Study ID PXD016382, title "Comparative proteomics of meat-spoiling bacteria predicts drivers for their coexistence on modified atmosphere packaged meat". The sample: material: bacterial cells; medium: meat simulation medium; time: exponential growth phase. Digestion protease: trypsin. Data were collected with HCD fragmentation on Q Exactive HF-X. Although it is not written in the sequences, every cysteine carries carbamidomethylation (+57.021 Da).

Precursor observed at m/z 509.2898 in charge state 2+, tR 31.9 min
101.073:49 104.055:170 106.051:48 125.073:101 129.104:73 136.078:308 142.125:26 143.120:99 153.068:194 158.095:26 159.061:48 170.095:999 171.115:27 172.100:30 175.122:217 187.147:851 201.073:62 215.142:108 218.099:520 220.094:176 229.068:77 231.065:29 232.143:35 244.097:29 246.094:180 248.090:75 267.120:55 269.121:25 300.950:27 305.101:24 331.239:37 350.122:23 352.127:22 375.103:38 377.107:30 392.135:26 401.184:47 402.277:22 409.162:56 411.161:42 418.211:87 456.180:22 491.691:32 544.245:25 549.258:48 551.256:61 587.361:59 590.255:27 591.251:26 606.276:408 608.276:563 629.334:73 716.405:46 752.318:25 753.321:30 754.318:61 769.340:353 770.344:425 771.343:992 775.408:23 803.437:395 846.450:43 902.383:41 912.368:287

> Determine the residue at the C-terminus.
Residue: lysine (K).

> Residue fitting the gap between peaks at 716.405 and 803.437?
Observed 87.032, residue mass 87.032, matched to serine (S).

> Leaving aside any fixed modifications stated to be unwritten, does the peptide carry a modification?
Nope.

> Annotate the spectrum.
y3 +ALK at 331.239 | y4 +A at 402.277 | y6 +AN at 587.361 | y7 +E at 716.405 | y8 +S at 803.437 | b2 +TI at 215.142 | y1-H2O at 129.104 | a2 at 187.147

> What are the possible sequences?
{"TISEANAALK": "confident, 99%"}
Probably co-isolated: NMYGMNER/2 at m/z 507.72, with y1 at 175.122 | b2 at 246.094 | b3 at 409.162 | y3 at 418.211 | y5 at 606.276 | y6 at 769.340